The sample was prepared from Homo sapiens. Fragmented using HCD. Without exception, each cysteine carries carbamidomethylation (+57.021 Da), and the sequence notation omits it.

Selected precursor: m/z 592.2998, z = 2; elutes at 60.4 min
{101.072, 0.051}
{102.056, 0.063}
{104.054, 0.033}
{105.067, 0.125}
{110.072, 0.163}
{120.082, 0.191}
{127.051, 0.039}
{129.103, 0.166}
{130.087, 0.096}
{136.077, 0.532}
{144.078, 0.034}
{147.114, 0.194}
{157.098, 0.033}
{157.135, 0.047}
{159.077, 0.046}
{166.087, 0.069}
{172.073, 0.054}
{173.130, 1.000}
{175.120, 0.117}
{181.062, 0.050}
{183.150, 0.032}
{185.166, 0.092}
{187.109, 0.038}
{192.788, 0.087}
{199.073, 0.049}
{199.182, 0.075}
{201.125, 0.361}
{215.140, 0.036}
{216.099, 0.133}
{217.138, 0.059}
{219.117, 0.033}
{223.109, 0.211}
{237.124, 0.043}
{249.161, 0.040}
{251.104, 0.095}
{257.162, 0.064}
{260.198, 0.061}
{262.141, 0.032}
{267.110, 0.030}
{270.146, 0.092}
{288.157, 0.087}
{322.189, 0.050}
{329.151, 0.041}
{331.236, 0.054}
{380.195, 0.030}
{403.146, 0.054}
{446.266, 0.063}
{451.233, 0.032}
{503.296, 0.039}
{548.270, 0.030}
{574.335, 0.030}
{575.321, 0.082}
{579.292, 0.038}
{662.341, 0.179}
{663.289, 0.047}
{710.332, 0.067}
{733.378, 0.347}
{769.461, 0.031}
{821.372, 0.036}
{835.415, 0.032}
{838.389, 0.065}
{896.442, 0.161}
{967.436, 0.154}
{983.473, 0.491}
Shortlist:
* SLSYASEDALK (99%)
Modifications: none; Mass error: +6.9 ppm; Matched intensity: 62%; Cleavages seen: 8 of 10; Source protein: Epithelial membrane protein 1 (EMP1, P54849); Residues: 52-62; Species: Homo sapiens; Stretches of unproven order: S1-L2, S6-E7
Peak labels: 102.056 is immonium E; 129.103 is y1-H2O; 130.087 is y1-NH3; 136.077 is immonium Y; 147.114 is y1; 159.077 is internal AS; 173.130 is a2; 201.125 is b2; 223.109 is internal SY-CO; 251.104 is internal SY; 260.198 is y2; 270.146 is b3-H2O; 288.157 is b3; 331.236 is y3; 403.146 is internal ASED; 446.266 is y4; 662.341 is y6; 733.378 is y7; 896.442 is y8; 983.473 is y9